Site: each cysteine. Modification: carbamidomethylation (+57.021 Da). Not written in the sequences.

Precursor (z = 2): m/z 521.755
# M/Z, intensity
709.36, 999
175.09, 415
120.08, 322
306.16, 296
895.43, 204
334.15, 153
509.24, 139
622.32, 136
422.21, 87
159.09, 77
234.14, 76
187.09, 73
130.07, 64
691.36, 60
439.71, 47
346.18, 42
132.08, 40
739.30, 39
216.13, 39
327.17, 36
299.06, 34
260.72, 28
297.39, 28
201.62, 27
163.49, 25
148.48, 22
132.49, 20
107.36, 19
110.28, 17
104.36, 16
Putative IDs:
  FWSLSGMSK, 99%
Mods: none; Elemental formula: C48H71N11O13S; Intensity explained: 73%; From protein: Outer membrane protein assembly factor BamB (FEAC_29150, A0A0D8FPZ5); Measured neutral mass: 1041.495 Da
Identified fragments:
234.14: y2
422.21: y4
509.24: y5
622.32: y6
709.36: y7
895.43: y8
334.15: b2
216.13: y2-H2O
346.18: y7-H2O++
439.71: y8-NH3++
306.16: a2
120.08: Imm-F
159.09: Imm-W

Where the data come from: The origin of the sample is Ferrimicrobium acidiphilum DSM 19497. Sample details: strain: DSM 19497; material: cells. Protease for the digest: trypsin. For these measurements the instrument was Orbitrap Fusion and fragmentation was done by HCD.